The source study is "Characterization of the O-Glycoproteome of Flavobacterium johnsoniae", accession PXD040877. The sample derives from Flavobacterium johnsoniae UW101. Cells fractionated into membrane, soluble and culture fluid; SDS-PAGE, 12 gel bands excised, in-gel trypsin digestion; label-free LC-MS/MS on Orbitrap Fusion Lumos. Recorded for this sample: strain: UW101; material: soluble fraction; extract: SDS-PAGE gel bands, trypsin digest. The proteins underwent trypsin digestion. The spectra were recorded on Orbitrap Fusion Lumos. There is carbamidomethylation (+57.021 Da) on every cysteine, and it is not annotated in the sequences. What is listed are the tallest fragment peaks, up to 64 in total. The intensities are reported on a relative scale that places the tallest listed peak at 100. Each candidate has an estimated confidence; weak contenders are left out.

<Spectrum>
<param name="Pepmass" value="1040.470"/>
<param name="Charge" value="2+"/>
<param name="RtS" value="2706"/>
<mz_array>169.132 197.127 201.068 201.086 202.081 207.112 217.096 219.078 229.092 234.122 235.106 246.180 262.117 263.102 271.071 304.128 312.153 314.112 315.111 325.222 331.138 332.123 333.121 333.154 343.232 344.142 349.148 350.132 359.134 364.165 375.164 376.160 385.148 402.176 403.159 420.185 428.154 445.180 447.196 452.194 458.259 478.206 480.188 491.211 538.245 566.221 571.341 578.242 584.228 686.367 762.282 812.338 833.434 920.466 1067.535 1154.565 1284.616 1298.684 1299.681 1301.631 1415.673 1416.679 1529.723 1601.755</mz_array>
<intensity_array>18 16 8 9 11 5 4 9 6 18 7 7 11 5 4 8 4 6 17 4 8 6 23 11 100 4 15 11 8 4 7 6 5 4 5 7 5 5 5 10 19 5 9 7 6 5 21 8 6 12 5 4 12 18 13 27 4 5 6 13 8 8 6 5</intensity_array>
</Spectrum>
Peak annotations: 246.180 (y2 +VK), 343.232 (y3 +P), 458.259 (y4 +D), 571.341 (y5 +L), 686.367 (y6 +D), 833.434 (y7 +F), 920.466 (y8 +S), 1067.535 (y9 +F), 1154.565 (y10 +S), 1301.631 (y11 +F), 1415.673 (y12 +N), 1529.723 (y13 +N), 219.078 (b2 +MS), 333.121 (b3 +N), 480.188 (b4 +F), 325.222 (y3-H2O), 1284.616 (y11-NH3), 201.068 (b2-H2O), 315.111 (b3-H2O), 762.282 (b7-NH3), 452.194 (a4), 169.132 (internal PV-CO), 197.127 (internal PV), 202.081 (internal SN), 207.112 (internal FS-CO), 217.096 (internal FS-H2O), 229.092 (internal NN), 234.122 (internal NF-CO), 235.106 (internal FS), 262.117 (internal NF), 263.102 (internal FD), 312.153 (internal DPV), 331.138 (internal SNF-H2O), 332.123 (internal SFD-H2O), 333.154 (internal NFA), 344.142 (internal DLD), 349.148 (internal SNF), 350.132 (internal SFD), 376.160 (internal NNF), 420.185 (internal SNFA), 447.196 (internal NFAN), 491.211 (internal FDLD), 1416.679 (y12 M+1)
Proposed peptide: MSNFANNFSFSFDLDPVK (99%)
Calculated monoisotopic mass: 2078.9408 Da; Matched intensity: 82%; Cleavages seen: 15 of 17; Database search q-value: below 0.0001; Protein's organism: Flavobacterium johnsoniae; Neutral mass: 2078.925 Da